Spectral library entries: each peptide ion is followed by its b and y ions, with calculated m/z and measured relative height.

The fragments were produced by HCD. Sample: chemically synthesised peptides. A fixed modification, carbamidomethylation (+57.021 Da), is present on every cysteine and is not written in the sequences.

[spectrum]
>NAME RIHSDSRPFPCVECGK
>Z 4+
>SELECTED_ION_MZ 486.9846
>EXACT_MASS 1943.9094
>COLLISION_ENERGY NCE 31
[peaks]
{147.113, 37} = y1,
{204.134, 44} = y2,
{247.645, 6} = b4++,
{270.192, 14} = b2,
{305.159, 10} = b5++,
{364.165, 31} = y3,
{366.193, 29} = b9+++,
{398.544, 6} = b10+++,
{407.251, 17} = b3,
{425.183, 16} = y7++,
{426.725, 5} = b7++,
{446.209, 4} = y11+++,
{451.888, 12} = b11+++,
{493.208, 39} = y4,
{548.786, 100} = b9++,
{592.276, 41} = y5,
{597.312, 6} = b10++,
{609.310, 21} = b5,
{625.294, 3} = y10++,
{668.810, 28} = y11++,
{677.328, 35} = b11++,
{696.342, 3} = b6,
{726.324, 13} = y12++,
{752.307, 19} = y6,
{769.840, 22} = y13++,
{791.383, 12} = b13++,
{849.359, 10} = y7

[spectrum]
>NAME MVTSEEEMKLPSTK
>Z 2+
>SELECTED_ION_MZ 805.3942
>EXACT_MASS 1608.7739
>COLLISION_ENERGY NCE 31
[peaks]
{147.113, 11} = y1,
{231.116, 49} = b2,
{248.160, 14} = y2,
{332.164, 18} = b3,
{335.193, 10} = y3,
{419.196, 3} = b4,
{432.245, 100} = y4,
{531.779, 3} = y9++,
{545.329, 28} = y5,
{548.238, 5} = b5,
{596.300, 10} = y10++,
{639.816, 18} = y11++,
{673.424, 14} = y6,
{677.281, 4} = b6,
{690.340, 79} = y12++,
{732.341, 2} = b13++,
{739.874, 16} = y13++,
{804.465, 22} = y7,
{806.324, 9} = b7,
{933.507, 21} = y8,
{937.364, 5} = b8,
{1062.550, 26} = y9,
{1065.459, 5} = b9,
{1178.543, 20} = b10,
{1191.593, 16} = y10,
{1278.625, 26} = y11,
{1362.628, 4} = b12,
{1379.672, 40} = y12,
{1478.741, 2} = y13

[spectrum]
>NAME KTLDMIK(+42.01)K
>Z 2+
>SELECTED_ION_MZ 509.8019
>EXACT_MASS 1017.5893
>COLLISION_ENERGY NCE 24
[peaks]
{147.113, 17} = y1,
{230.150, 12} = b2,
{317.218, 20} = y2,
{343.234, 2} = b3,
{395.231, 1} = y6++,
{430.302, 6} = y3,
{436.749, 2} = b7++,
{458.261, 13} = b4,
{561.343, 21} = y4,
{589.301, 3} = b5,
{676.370, 20} = y5,
{702.385, 10} = b6,
{789.454, 50} = y6,
{872.491, 32} = b7,
{890.502, 100} = y7

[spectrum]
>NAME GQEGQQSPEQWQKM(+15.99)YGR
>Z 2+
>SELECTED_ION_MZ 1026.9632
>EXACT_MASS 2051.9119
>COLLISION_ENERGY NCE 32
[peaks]
{175.119, 16} = y1,
{186.087, 59} = b2,
{232.140, 31} = y2,
{315.130, 31} = b3,
{372.151, 11} = b4,
{395.204, 44} = y3,
{500.210, 20} = b5,
{542.239, 34} = y4,
{628.269, 16} = b6,
{669.817, 19} = y10++,
{670.334, 31} = y5,
{713.333, 11} = y11++,
{715.301, 21} = b7,
{777.362, 11} = y12++,
{798.393, 24} = y6,
{841.391, 4} = y13++,
{869.902, 31} = y14++,
{934.423, 21} = y15++,
{941.396, 9} = b9,
{984.472, 29} = y7,
{998.453, 3} = y16++,
{1069.454, 7} = b10,
{1112.531, 21} = y8,
{1241.573, 4} = y9,
{1255.534, 3} = b11,
{1338.626, 100} = y10,
{1383.592, 4} = b12,
{1425.658, 56} = y11,
{1511.687, 4} = b13,
{1553.717, 17} = y12

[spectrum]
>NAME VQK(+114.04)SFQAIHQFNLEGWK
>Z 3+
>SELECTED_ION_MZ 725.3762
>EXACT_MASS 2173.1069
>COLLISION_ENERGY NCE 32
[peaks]
{147.113, 60} = y1,
{228.134, 71} = b2,
{333.192, 19} = y2,
{390.214, 68} = y3,
{470.272, 35} = b3,
{519.256, 24} = y4,
{579.788, 62} = y9++,
{632.340, 14} = y5,
{636.330, 9} = y10++,
{671.849, 18} = y11++,
{746.383, 31} = y6,
{809.412, 28} = y13++,
{852.928, 100} = y14++,
{893.452, 66} = y7,
{903.468, 12} = b7,
{973.997, 49} = y15++,
{1021.510, 66} = y8,
{1158.569, 67} = y9,
{1271.653, 12} = y10,
{1342.690, 26} = y11

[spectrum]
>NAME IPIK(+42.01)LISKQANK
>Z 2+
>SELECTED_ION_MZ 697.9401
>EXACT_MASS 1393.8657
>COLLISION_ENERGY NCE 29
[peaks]
{147.113, 17} = y1,
{211.144, 12} = b2,
{261.156, 8} = y2,
{324.228, 2} = b3,
{332.193, 5} = y3,
{460.251, 2} = y4,
{494.334, 14} = b4,
{536.330, 8} = y9++,
{567.866, 1} = b10++,
{588.346, 3} = y5,
{592.872, 8} = y10++,
{607.418, 13} = b5,
{624.887, 1} = b11++,
{641.398, 100} = y11++,
{675.378, 14} = y6,
{720.502, 6} = b6,
{788.462, 16} = y7,
{807.534, 1} = b7,
{901.547, 16} = y8,
{935.629, 2} = b8,
{1063.687, 4} = b9,
{1071.652, 14} = y9,
{1134.724, 5} = b10,
{1184.736, 9} = y10,
{1281.789, 2} = y11